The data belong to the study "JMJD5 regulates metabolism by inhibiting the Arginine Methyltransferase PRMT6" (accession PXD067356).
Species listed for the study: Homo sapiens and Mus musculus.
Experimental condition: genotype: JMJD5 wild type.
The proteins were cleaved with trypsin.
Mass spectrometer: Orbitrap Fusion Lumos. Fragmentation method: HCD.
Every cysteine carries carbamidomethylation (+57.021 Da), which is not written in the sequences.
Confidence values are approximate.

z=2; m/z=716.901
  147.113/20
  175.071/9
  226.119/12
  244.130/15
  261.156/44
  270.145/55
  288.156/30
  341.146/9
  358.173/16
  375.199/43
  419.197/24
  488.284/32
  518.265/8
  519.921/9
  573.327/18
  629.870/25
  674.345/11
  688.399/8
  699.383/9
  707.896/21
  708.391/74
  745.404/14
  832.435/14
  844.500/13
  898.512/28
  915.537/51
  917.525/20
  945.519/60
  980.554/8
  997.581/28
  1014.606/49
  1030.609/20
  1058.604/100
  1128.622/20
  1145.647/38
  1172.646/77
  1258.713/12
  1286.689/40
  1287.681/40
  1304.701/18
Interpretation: SSLMVARSILNNK
Chance of being right: 0.99
Modifications: none; Intensity explained: 92%; Residues the ladder does not order: none
Peak assignments:
m/z 147.113: y1
m/z 261.156: y2
m/z 375.199: y3
m/z 488.284: y4
m/z 688.399: y6
m/z 844.500: y7
m/z 915.537: y8
m/z 1014.606: y9
m/z 1145.647: y10
m/z 573.327: y10(2+)
m/z 629.870: y11(2+)
m/z 175.071: b2
m/z 288.156: b3
m/z 419.197: b4
m/z 518.265: b5
m/z 745.404: b7
m/z 832.435: b8
m/z 945.519: b9
m/z 1058.604: b10
m/z 1172.646: b11
m/z 1286.689: b12
m/z 244.130: y2-17
m/z 358.173: y3-17
m/z 898.512: y8-17
m/z 997.581: y9-17
m/z 1128.622: y10-17
m/z 270.145: b3-18
m/z 917.525: a9
m/z 1030.609: a10
m/z 707.896: parent-18(2+)
m/z 708.391: parent-17(2+)
m/z 1287.681: b12 iso1